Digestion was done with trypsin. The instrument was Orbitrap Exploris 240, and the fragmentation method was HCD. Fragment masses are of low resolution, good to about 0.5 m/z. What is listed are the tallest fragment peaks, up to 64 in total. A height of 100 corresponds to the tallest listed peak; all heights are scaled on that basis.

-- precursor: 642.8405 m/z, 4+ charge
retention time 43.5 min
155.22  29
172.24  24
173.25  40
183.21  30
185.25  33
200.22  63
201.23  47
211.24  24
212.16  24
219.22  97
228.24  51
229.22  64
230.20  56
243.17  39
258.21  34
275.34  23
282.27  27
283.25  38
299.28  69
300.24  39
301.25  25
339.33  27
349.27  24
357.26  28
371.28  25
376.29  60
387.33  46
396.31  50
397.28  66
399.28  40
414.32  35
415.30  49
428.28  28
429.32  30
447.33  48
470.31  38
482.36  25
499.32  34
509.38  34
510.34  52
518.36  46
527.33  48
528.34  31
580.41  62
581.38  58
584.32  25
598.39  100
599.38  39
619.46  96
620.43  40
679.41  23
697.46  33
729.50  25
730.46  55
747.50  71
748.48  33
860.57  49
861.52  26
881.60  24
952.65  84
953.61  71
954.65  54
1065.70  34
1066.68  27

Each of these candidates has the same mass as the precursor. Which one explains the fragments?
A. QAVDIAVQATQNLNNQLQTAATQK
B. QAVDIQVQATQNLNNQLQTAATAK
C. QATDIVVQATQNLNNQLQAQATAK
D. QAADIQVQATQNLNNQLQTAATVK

Option A.

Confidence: near certain
Fragment assignments:
598.39 → b(6)
619.46 → y(6)
747.50 → y(7)
299.28 → b(3)
200.22 → b(2)
580.41 → b(6)-H2O
376.29 → y(3)
396.31 → b(4)-H2O
860.57 → y(8)
527.33 → b(5)
447.33 → y(4)
518.36 → y(5)
599.38 → b(6) iso1
414.32 → b(4)
509.38 → b(5)-H2O
697.46 → b(7)
748.48 → y(7) iso1
183.21 → b(2)-NH3
282.27 → b(3)-NH3
861.52 → y(8) iso1
729.50 → y(7)-H2O
172.24 → a(2)
349.27 → b(7)²⁺
679.41 → b(7)-H2O
275.34 → y(2)